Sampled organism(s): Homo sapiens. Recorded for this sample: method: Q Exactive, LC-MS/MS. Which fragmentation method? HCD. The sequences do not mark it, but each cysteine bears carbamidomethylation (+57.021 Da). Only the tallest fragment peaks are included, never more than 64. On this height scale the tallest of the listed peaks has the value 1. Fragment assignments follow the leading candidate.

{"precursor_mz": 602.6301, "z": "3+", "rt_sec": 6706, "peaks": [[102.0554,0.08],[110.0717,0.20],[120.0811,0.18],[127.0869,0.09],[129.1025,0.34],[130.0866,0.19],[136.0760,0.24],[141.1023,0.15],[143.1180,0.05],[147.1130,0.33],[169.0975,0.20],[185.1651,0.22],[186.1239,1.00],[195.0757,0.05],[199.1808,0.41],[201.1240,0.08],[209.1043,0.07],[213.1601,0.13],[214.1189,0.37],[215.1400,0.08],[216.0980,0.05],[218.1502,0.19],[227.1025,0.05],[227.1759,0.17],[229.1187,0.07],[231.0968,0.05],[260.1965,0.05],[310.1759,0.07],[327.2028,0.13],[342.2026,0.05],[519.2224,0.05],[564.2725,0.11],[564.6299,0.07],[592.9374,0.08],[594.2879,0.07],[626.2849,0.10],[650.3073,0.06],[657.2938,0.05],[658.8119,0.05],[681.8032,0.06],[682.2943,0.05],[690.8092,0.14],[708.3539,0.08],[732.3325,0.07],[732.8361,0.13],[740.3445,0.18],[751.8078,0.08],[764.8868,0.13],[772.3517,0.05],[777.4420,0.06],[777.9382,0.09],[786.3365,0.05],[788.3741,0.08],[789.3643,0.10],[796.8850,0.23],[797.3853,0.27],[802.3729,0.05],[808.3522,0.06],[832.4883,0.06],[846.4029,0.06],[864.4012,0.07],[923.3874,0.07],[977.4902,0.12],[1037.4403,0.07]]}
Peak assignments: 147.1130 (y1), 218.1502 (y2), 657.2938 (y5), 786.3365 (y6), 923.3874 (y7), 1037.4403 (y8), 519.2224 (y8(2+)), 626.2849 (y10(2+)), 690.8092 (y11(2+)), 740.3445 (y12(2+)), 796.8850 (y13(2+)), 214.1189 (b2), 327.2028 (b3), 129.1025 (y1-H2O), 130.0866 (y1-NH3), 201.1240 (y2-NH3), 594.2879 (y10-CH4SO(2+)), 658.8119 (y11-CH4SO(2+)), 681.8032 (y11-H2O(2+)), 682.2943 (y11-NH3(2+)), 764.8868 (y13-CH4SO(2+)), 788.3741 (y13-NH3(2+)), 310.1759 (b3-NH3), 186.1239 (a2), 185.1651 (int(VL-CO)), 213.1601 (int(VL)), 215.1400 (int(TL)), 229.1187 (int(VE)), 231.0968 (int(ET)), 342.2026 (int(LVE)), 102.0554 (immonium E), 110.0717 (immonium H), 136.0760 (immonium Y), 797.3853 (y13(2+) M+1)
Top candidate: NVLVETLNHEM[Oxidation]YEAK, confident
PTMs: oxidation on M11
Monoisotopic mass: 1804.8666 Da
Precursor error: +1.1 ppm
Source protein: Amine oxidase [flavin-containing] B (MAOB, P27338)
Location: 244-258
Species: Homo sapiens